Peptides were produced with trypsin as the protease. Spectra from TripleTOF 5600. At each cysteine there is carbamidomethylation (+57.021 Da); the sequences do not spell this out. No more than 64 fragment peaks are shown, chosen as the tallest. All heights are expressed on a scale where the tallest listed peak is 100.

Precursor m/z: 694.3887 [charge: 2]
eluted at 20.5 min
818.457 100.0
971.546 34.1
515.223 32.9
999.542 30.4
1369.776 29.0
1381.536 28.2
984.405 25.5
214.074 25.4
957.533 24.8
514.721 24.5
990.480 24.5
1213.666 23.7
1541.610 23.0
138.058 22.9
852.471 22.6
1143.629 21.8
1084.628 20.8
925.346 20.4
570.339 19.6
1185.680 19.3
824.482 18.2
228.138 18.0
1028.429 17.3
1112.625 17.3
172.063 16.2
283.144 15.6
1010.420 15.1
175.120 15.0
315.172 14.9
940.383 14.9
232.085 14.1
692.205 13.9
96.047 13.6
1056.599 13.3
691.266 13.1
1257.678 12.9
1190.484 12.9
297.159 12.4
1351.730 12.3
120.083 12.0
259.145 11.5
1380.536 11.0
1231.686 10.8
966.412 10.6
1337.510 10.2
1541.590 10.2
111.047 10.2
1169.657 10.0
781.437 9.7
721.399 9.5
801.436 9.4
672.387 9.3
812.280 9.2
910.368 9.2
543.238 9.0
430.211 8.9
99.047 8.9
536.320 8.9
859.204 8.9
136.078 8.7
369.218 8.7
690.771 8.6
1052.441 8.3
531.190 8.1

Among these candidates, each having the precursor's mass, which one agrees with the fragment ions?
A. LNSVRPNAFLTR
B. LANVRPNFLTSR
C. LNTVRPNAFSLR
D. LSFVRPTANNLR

Answer: A
Matched b and y ions stand at 12 for A, 2 for B, 3 for C and 3 for D.

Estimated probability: 99%
Fragment assignments: 120.083 imm(F) | 175.120 y1 | 228.138 b2 | 259.145 y2-NH3 | 283.144 internal PNA | 297.159 b3-H2O | 315.172 b3 | 430.211 internal PNAF | 536.320 y4 | 570.339 b5 | 721.399 y6 | 781.437 b7 | 801.436 y7-NH3 | 818.457 y7 | 824.482 a8 | 852.471 b8 | 957.533 y8-NH3 | 971.546 a9 | 999.542 b9 | 1056.599 y9-NH3 | 1084.628 a10 | 1112.625 b10 | 1143.629 y10-NH3 | 1185.680 a11 | 1213.666 b11 | 1257.678 y11-NH3